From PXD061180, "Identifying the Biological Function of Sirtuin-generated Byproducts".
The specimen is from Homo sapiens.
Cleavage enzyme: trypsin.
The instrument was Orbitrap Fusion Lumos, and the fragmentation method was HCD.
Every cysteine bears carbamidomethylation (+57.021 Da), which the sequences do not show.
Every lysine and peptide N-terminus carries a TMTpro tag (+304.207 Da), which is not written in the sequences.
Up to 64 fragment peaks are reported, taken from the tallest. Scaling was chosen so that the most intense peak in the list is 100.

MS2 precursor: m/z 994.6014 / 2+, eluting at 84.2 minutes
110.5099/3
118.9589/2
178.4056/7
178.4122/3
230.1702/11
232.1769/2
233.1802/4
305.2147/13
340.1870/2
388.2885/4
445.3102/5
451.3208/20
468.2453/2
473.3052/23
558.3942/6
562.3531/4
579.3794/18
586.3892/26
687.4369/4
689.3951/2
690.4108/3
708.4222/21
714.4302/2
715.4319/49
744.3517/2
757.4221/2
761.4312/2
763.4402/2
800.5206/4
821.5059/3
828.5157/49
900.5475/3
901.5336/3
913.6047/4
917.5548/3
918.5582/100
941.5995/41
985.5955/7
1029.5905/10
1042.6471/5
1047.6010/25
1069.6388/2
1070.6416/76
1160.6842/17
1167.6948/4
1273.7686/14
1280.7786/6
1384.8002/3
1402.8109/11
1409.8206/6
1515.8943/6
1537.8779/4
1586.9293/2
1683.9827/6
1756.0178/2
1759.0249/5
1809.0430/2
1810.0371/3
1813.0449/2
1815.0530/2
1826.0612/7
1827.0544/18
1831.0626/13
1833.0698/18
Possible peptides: {"PALELLEPIEQK": "99%"}
Formula: C79[13C]14H156N16[15N]4O26
Calculated monoisotopic mass: 1987.1851 Da
Precursor mass error: +1.6 ppm
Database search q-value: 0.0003
From protein: Rab GDP dissociation inhibitor beta (GDI2, P50395)
Protein positions: 368-379
Organism: Homo sapiens
Peaks accounted for:
- y_1, 451.32
- y_2, 579.38
- y_3, 708.42
- y_4, 821.51
- y_5, 918.56
- y_6, 1047.60
- y_7, 1160.68
- y_8, 1273.77
- y_9, 1402.81
- y_10, 1515.89
- y_11, 1586.93
- b_2, 473.31
- b_3, 586.39
- b_4, 715.43
- b_5, 828.52
- b_6, 941.60
- b_7, 1070.64
- b_8, 1167.69
- b_9, 1280.78
- b_10, 1409.82
- b_11, 1537.88
- y_2-NH3, 562.35
- y_3-H2O, 690.41
- y_5-H2O, 900.55
- y_5-NH3, 901.53
- y_6-H2O, 1029.59
- y_9-H2O, 1384.80
- a_2, 445.31
- a_3, 558.39
- a_4, 687.44
- a_5, 800.52
- a_6, 913.60
- a_7, 1042.65
- precursor-H2O++, 985.60
- LEP internal, 340.19
- PIEQ internal, 468.25
- cleaved tag, 305.21